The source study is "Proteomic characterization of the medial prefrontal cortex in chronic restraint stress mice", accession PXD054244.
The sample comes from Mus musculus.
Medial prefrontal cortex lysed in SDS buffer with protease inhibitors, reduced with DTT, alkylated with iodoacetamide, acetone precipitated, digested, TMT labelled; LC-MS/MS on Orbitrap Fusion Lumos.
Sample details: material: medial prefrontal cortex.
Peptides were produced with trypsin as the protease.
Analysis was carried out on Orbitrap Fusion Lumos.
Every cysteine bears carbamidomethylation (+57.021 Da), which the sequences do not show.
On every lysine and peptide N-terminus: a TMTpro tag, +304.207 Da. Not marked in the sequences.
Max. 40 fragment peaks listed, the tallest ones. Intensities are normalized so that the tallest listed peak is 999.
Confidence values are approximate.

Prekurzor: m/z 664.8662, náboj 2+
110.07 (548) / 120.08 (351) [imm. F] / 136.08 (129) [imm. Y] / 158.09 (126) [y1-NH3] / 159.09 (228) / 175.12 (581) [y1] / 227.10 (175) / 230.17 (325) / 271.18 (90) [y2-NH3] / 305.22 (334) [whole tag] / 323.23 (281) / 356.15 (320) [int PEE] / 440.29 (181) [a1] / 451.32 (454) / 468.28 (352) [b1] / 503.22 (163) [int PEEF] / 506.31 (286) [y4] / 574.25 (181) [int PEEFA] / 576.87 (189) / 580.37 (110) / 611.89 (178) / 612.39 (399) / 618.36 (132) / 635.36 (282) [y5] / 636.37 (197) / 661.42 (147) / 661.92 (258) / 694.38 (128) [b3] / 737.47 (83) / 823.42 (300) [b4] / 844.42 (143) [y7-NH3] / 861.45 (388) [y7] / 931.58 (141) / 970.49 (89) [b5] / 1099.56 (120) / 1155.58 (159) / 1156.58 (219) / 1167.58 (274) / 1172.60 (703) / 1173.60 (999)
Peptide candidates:
1. YPEEFALR (confidence 99%)
Molecular formula: C56[13C]7H94N12[15N]2O17
Calculated mass: 1327.7097 Da
Mass error: +6.1 ppm
Explained intensity: 41%
Precursor neutral mass: 1327.718 Da
Order taken from the database: P2-E3, A6-L7